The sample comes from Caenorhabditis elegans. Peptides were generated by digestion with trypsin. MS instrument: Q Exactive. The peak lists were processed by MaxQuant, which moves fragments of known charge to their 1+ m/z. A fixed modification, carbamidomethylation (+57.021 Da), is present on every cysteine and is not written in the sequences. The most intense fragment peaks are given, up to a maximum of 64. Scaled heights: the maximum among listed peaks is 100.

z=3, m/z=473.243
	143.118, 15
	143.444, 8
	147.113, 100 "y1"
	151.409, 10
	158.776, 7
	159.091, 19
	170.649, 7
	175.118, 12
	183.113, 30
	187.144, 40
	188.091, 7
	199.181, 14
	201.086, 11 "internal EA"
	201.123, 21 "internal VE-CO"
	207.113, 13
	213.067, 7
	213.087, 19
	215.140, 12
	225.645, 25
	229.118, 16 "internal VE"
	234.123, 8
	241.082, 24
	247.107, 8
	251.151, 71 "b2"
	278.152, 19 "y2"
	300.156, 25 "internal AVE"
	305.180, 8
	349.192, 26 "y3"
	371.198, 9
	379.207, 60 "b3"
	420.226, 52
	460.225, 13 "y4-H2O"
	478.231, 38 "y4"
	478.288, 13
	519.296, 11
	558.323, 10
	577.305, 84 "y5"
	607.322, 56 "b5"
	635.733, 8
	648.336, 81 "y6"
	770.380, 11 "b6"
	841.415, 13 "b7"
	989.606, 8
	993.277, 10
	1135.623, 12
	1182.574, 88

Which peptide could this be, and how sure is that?
* LHQVEYAVEAMK: 99%

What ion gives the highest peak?
The peak at m/z 147.113 is assigned to y1, which represents the last residue (K), charge 1+.

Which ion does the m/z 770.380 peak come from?
m/z 770.380 represents b6, namely the first 6 residues (LHQVEY), charge 1+.